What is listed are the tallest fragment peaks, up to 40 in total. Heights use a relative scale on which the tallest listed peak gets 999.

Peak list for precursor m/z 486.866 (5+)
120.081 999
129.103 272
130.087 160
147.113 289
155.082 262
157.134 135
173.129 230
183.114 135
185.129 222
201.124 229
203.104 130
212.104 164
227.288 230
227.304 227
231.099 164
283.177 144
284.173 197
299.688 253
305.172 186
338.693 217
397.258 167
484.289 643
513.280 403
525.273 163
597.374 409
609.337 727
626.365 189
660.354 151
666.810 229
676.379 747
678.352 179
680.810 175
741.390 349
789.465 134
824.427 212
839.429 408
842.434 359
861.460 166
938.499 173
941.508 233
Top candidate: LRNELDTVLGPGVQVTEPDLHK
Estimated confidence: 50%
Alternative assignments: LRNEIDTVLGPGVQVTEPDLHK [50%]
Mass alone cannot separate the I and L versions.
Observed mass: 2429.294 Da
Annotated peaks, assuming the first:
| m/z | ion |
|---|---|
| 129.103 | y1-H2O |
| 130.087 | y1-NH3 |
| 147.113 | y1 |
| 212.104 | int GPG |
| 284.173 | y2 |
| 305.172 | y5^2 |
| 397.258 | y3 |
| 513.280 | b4 |
| 525.273 | y9-NH3^2 |
| 609.337 | y5 |
| 626.365 | b5 |
| 660.354 | y12^2 |
| 741.390 | b6 |
| 824.427 | b7-H2O |
| 839.429 | y7 |
| 842.434 | b7 |
| 938.499 | y8 |
| 941.508 | b8 |

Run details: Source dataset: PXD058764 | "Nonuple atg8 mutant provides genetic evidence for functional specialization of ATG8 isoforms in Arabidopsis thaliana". The specimen is from Arabidopsis thaliana. The digesting enzyme was trypsin. MS instrument: Orbitrap Exploris 480 | fragmentation: HCD.